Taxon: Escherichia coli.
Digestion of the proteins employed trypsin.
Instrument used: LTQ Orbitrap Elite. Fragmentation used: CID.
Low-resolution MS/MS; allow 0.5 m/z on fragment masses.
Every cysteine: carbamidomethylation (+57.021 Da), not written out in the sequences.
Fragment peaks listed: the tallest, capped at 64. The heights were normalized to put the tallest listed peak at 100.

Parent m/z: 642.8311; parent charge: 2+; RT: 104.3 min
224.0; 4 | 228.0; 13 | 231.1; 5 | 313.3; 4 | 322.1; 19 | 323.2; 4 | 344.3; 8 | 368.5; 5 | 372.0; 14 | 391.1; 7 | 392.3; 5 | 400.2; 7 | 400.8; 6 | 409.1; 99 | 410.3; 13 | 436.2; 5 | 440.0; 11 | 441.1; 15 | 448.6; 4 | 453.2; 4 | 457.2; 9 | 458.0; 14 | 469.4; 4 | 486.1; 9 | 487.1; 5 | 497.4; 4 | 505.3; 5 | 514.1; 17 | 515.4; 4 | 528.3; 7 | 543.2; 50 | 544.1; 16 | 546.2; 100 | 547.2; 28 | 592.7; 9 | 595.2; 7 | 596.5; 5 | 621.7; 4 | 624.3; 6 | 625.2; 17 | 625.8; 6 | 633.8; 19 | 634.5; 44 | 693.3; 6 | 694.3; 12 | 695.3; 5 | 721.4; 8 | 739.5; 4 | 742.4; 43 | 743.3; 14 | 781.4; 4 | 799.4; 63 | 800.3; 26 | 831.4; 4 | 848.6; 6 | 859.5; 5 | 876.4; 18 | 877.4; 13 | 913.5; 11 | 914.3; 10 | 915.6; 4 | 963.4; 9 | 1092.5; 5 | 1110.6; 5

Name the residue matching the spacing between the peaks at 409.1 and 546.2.
gap=137.1; residue=histidine (H); residue mass=137.1

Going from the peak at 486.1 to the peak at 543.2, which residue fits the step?
The observed gap, 57.1, agrees with the residue mass of glycine (G), 57.0.

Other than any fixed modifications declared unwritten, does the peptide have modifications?
Yes, specifically cyclisation to pyroglutamate on the N-terminus.

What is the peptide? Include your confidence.
- [Gln->pyro-Glu]-QFLNGPVHSFR [very strong]

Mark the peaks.
322.1 is y(2), 409.1 is y(3), 546.2 is y(4), 742.4 is y(6), 799.4 is y(7), 400.2 is y(7)++, 913.5 is y(8), 457.2 is y(8)++, 486.1 is b(4), 543.2 is b(5), 876.4 is b(8), 963.4 is b(9), 528.3 is y(4)-H2O, 781.4 is y(7)-H2O, 1092.5 is b(10)-H2O, 231.1 is a(2), 372.0 is b(3) or y(6)++, 633.8 is precursor-H2O++, 544.1 is b(5) 13C, 547.2 is y(4) 13C, 743.3 is y(6) 13C, 800.3 is y(7) 13C, 877.4 is b(8) 13C

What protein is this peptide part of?
Uncharacterized protein YdiY (ydiY, P76206), residues 141 to 151.

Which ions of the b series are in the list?
b4, b5, b8 and b9.

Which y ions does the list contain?
y2, y3, y4, y6, y7 and y8.